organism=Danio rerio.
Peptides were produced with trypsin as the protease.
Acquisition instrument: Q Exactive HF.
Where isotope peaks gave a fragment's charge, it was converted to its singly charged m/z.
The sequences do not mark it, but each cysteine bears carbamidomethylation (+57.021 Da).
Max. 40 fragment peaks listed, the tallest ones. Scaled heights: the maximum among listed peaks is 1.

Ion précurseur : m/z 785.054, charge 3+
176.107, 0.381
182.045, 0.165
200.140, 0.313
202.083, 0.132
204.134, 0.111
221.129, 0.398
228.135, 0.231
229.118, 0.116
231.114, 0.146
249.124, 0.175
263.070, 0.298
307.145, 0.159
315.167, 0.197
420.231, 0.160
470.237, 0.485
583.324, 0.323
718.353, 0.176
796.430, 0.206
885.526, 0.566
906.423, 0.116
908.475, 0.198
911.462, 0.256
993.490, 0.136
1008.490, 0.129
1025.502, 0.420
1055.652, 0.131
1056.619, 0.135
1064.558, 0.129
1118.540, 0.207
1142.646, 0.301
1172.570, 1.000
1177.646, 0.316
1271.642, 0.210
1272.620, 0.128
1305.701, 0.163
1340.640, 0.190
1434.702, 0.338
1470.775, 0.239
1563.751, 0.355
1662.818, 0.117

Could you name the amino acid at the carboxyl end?
Lysine, written K.

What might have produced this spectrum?
FTSNLQVEYVFNDNVIHEGK
Est. probability: 99%

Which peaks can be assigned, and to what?
- 1172.570: y10
- 470.237: y4
- 1025.502: y9
- 221.129: a2
- 1563.751: y13
- 1434.702: y12
- 583.324: y5
- 200.140: int NL-CO
- 911.462: y8
- 228.135: int NL
- 1271.642: y11
- 796.430: y7
- 315.167: y3-H2O
- 249.124: b2
- 231.114: b2-H2O
- 202.083: int SN
- 1662.818: y14
- 229.118: int VE
- 204.134: y2

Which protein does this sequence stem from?
Myomesin 1A (skelemin) (myom1a, A0A8M1NUG4), residues 1050 to 1069.

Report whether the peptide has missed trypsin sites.
None were missed.